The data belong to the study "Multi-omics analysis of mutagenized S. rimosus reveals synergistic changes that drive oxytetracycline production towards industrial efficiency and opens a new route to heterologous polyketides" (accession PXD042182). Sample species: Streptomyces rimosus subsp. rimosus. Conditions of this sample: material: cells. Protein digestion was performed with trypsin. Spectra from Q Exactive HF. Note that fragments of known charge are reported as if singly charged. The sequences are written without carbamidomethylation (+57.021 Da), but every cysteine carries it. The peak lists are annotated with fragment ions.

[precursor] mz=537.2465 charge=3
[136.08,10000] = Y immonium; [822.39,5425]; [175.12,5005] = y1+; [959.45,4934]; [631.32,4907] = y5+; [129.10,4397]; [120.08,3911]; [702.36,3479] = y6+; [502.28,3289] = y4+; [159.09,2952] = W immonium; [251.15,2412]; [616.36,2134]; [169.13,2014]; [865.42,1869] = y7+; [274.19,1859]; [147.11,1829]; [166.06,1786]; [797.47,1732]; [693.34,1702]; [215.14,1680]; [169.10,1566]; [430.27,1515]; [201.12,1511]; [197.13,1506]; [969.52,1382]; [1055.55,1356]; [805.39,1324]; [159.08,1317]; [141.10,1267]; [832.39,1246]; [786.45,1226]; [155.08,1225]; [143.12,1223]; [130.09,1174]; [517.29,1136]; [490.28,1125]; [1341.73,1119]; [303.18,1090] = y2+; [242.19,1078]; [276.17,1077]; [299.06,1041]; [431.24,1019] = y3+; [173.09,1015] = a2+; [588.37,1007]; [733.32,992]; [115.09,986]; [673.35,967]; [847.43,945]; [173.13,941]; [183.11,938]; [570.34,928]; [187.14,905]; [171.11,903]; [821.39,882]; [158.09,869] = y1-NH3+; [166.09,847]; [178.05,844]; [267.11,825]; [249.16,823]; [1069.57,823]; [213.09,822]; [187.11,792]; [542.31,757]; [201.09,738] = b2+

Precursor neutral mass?
M = (m/z − 1.00728) × 3 = 1608.718 Da.

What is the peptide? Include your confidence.
EAWETQYAEAQQR (prob. 0.99)

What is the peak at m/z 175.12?
m/z 175.12 is identified as y1+, representing the last residue (R), charge 1+.